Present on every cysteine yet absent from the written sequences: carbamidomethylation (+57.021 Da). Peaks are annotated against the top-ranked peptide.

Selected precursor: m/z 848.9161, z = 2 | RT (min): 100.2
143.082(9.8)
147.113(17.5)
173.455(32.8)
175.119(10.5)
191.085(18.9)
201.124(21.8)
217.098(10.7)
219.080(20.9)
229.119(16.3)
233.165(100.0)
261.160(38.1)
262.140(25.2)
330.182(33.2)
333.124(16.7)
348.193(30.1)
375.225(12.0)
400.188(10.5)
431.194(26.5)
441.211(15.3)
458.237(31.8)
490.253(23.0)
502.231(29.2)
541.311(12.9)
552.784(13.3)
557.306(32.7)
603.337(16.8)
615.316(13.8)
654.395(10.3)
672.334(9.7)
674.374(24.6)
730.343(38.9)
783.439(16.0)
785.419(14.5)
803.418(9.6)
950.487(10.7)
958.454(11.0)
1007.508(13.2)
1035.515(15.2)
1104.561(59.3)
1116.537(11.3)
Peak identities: y_1 = 147.113, internal-SM-CO = 191.085, internal-IS = 201.124, internal-SM = 219.080, internal-ID = 229.119, a_2 = 233.165, b_2 = 261.160, y_2 = 262.140, b_3-H2O = 330.182, internal-SMN = 333.124, b_3 = 348.193, y_3 = 375.225, internal-PGFE = 431.194, y_4 = 490.253, internal-PGFEA = 502.231, y_10²⁺ = 552.784, y_5 = 603.337, internal-PGFEAI = 615.316, y_6 = 674.374, y_7 = 803.418, y_8 = 950.487, y_9 = 1007.508, y_10 = 1104.561
ID: FISMNPGFEAIDIDK (prob. 99%)
Mods: none
Formula: C77H117N17O24S
Share of listed intensity explained: 67%
Backbone bonds with an ion: 12 of 14
Probable co-eluting peptide: RVEGVIESMDQNFSYLDVPGER (3+, m/z 847.41): y_1 = 175.119, y_4 = 458.237, b_5 = 541.311, y_5 = 557.306, b_6 = 654.395, y_6 = 672.334, b_7 = 783.439, y_7 = 785.419, y_9 = 1035.515, b_10 = 1116.537

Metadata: The sample derives from Fusobacterium nucleatum subsp. nucleatum ATCC 23726. Sample details: strain: ATCC 23726; material: cells; genome: NZ_CP028109.1. The enzyme used for digestion was trypsin. Instrument: Orbitrap Fusion; fragmentation: HCD.